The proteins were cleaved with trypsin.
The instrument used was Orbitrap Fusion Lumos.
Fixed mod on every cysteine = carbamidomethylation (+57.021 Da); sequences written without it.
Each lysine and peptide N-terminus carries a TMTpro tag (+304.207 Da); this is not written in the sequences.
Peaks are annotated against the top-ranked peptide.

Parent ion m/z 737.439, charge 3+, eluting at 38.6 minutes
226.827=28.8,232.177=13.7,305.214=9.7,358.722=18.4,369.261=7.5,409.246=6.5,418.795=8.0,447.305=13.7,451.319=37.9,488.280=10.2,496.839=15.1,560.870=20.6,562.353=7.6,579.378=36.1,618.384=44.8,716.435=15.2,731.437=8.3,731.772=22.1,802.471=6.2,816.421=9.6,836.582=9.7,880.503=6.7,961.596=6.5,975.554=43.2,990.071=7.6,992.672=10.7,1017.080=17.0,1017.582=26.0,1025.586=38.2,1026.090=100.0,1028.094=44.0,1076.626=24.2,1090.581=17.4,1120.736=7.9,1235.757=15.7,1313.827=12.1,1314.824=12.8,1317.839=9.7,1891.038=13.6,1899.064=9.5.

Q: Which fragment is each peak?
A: y1 +K = 451.319; y2 +Q = 579.378; y3 +H = 716.435; y3^2+ = 358.722; y4^2+ +T = 409.246; y6 +GT = 975.554; y6^2+ = 488.280; y7 +N(+0.98) = 1090.581; b1^2+ +K = 369.261; b2 +V = 836.582; b2^2+ = 418.795; b3^2+ +G = 447.305; b4 +V = 992.672; b4^2+ = 496.839; b5 +Q = 1120.736; b5^2+ = 560.870; b6 +N(+0.98) = 1235.757; b6^2+ = 618.384; b11^2+ = 880.503; y2-17 = 562.353; p-18^3+ = 731.437; cleaved tag = 305.214

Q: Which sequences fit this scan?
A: KVGVQN(+0.98)GTTHQK
Chance of being right: 99%

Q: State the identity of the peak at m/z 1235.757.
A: The peak at m/z 1235.757 is b6: the first 6 residues (KVGVQN), charge 1+.

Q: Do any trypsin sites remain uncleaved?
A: Yes; the enzyme missed 1, after K1.

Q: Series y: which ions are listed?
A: y1, y2, y3, y4, y6 and y7.